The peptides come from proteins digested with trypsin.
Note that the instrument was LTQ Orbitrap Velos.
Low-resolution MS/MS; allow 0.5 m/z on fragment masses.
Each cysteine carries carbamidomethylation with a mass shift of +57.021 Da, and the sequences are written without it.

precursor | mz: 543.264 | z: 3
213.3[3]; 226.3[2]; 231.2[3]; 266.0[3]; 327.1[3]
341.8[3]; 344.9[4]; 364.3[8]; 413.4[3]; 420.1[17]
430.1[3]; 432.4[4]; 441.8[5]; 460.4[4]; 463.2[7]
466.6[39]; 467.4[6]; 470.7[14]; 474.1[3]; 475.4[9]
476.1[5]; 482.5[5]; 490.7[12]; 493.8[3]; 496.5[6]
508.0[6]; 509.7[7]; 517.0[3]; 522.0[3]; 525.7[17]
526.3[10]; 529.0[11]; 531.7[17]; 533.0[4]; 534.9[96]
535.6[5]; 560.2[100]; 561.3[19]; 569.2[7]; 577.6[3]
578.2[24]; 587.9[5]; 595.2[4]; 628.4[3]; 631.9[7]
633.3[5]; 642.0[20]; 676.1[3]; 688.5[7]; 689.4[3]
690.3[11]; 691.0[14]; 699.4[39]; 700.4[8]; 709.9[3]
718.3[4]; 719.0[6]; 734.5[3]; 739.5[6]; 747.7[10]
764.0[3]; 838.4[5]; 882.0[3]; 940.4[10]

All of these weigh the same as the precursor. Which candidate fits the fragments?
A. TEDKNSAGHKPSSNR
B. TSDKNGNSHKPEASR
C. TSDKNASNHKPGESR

The answer is TEDKNSAGHKPSSNR, option A.

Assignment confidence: firm, 99%
Peak annotations:
| m/z | ion |
|---|---|
| 231.2 | b2 |
| 413.4 | y7^2 |
| 463.2 | y4 |
| 466.6 | y13^3 |
| 470.7 | b9^2 |
| 474.1 | b4 |
| 525.7 | b10-H2O^2 |
| 534.9 | b10^2 |
| 560.2 | y5 |
| 561.3 | y5 isotope |
| 578.2 | y11^2 |
| 642.0 | y12^2 |
| 688.5 | y6 |
| 689.4 | y6 isotope |
| 690.3 | y13-H2O^2 |
| 699.4 | y13^2 |
| 764.0 | y14^2 |
| 940.4 | b9 |